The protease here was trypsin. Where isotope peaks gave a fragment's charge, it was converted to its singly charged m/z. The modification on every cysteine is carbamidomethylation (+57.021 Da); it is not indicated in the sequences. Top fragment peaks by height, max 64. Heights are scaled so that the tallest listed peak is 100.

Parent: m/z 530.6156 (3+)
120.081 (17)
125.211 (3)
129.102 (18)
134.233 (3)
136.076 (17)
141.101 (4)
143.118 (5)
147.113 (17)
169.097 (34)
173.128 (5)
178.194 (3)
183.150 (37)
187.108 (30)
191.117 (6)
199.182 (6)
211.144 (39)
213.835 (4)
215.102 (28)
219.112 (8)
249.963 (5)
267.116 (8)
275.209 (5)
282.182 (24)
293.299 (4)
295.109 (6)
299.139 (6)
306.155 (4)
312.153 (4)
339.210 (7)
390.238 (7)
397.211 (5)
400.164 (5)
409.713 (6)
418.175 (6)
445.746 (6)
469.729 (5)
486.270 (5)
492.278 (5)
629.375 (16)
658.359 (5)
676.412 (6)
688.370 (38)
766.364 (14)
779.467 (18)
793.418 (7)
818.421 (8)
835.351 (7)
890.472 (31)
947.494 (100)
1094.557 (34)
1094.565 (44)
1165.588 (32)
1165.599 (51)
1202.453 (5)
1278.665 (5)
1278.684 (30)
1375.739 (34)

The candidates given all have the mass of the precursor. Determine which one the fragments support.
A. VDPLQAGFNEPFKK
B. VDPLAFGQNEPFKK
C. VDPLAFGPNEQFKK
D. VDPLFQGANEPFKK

Candidate C.

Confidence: secure, 99%
Ion assignments: y1 at 147.113 | y2 at 275.209 | y6 at 793.418 | y6 2+ at 397.211 | y7 at 890.472 | y7 2+ at 445.746 | y8 at 947.494 | y9 at 1094.565 | y10 at 1165.599 | y11 at 1278.684 | y12 at 1375.739 | y12 2+ at 688.370 | b2 at 215.102 | b3 at 312.153 | y1-H2O at 129.102 | a2 at 187.108 | int. PL-CO at 183.150 | int. AF-CO at 191.117 | int. PL at 211.144 | int. AF at 219.112 | int. PLA at 282.182 | int. PLAFG at 486.270 | Imm-F at 120.081